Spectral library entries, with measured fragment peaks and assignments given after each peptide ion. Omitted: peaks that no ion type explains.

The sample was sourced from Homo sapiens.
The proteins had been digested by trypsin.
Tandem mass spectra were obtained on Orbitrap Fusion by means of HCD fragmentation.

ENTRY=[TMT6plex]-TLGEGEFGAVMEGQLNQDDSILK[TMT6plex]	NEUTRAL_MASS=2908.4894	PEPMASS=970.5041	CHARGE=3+
Ion m/z | intensity | annotation
120.080 | 43 | imm(F)
169.060 | 5 | int(GE-H2O)
177.103 | 3 | int(FG-CO)
186.087 | 12 | int(GQ)
187.071 | 3 | int(GE)
205.096 | 4 | int(FG)
228.134 | 5 | int(LN)
230.170 | 81 | whole tag
233.094 | 7 | int(ME-CO)
243.107 | 3 | int(NQ)
261.090 | 11 | int(ME)
276.134 | 4 | int(FGA)
297.119 | 8 | int(EGQ-H2O)
315.131 | 4 | int(EGQ)
318.110 | 5 | int(MEG)
331.215 | 7 | b1
376.275 | 100 | y1
428.212 | 3 | int(EGQL)
444.299 | 8 | b2
473.325 | 8 | a3
489.358 | 51 | y2
501.323 | 4 | b3
602.441 | 10 | y3
629.341 | 3 | y9-NH3++
630.369 | 14 | b4
687.384 | 9 | b5
689.471 | 22 | y4
788.432 | 7 | a6
798.424 | 6 | b6-H2O
804.505 | 16 | y5
816.428 | 42 | b6
919.522 | 18 | y6
935.495 | 5 | a7
963.496 | 16 | b7
1020.520 | 24 | b8
1029.565 | 8 | y7-H2O
1047.584 | 10 | y7
1063.557 | 9 | a9
1091.555 | 69 | b9
1144.600 | 8 | y8-NH3
1161.624 | 21 | y8
1172.598 | 5 | b10-H2O
1190.626 | 33 | b10
1274.707 | 7 | y9
1321.657 | 9 | b11
1450.720 | 5 | b12
1459.805 | 6 | y11
Estimated confidence: 0.99

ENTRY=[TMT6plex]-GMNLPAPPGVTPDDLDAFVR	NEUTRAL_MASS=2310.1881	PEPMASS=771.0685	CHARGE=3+
Ion m/z | intensity | annotation
120.080 | 12 | imm(F)
155.082 | 28 | int(PG)
175.118 | 21 | y1
230.170 | 33 | whole tag
252.134 | 20 | int(PPG)
254.149 | 17 | int(PGV)
274.188 | 6 | y2
328.112 | 8 | int(PDD)
351.203 | 12 | int(PPGV)
492.290 | 43 | y4
532.274 | 54 | b3
607.317 | 8 | y5
617.360 | 40 | a4
645.356 | 100 | b4
720.396 | 19 | y6
742.415 | 19 | b5
749.880 | 9 | y14++
750.381 | 10 | y14++ iso1
785.453 | 34 | a6
813.449 | 76 | b6
835.437 | 21 | y7
950.449 | 12 | y8
1047.502 | 42 | y9
1148.555 | 14 | y10
1304.631 | 9 | y12
1401.703 | 19 | y13
Estimated confidence: 0.99

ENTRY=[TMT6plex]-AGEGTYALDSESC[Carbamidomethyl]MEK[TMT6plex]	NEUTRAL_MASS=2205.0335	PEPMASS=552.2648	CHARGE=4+
Ion m/z | intensity | annotation
133.042 | 20 | imm(C(cam))
136.075 | 100 | imm(Y)
157.133 | 10 | int(AL-CO)
175.071 | 4 | int(DS-CO)
185.055 | 4 | int(DS-H2O)
185.128 | 6 | int(AL)
189.086 | 5 | int(SE-CO)
199.072 | 7 | int(SE-H2O)
201.123 | 3 | int(LD-CO)
203.066 | 7 | int(DS)
207.112 | 4 | int(YA-CO)
217.081 | 8 | int(SE)
229.118 | 9 | int(LD)
230.169 | 30 | whole tag
235.106 | 3 | int(YA)
244.156 | 5 | y2-H2O++
248.069 | 7 | int(SC[Carbamidomethyl])
286.103 | 4 | int(SES-H2O)
298.139 | 3 | int(LDS-H2O)
301.206 | 4 | b1
304.115 | 4 | int(SES)
314.099 | 8 | int(DSE-H2O)
316.149 | 3 | int(LDS)
332.107 | 2 | int(DSE)
358.228 | 13 | b2
376.275 | 57 | y1
419.140 | 3 | int(DSES)
459.277 | 3 | a3
505.316 | 65 | y2
516.297 | 2 | a4
544.291 | 21 | b4
617.343 | 16 | a5
627.328 | 29 | b5-H2O
636.356 | 38 | y3
645.338 | 51 | b5
780.412 | 7 | a6
790.386 | 3 | b6-H2O
796.386 | 9 | y4
808.402 | 30 | b6
861.428 | 4 | b7-H2O
879.440 | 27 | b7
883.422 | 14 | y5
992.525 | 6 | b8
1099.502 | 2 | y7
1107.544 | 4 | b9
Estimated confidence: 0.99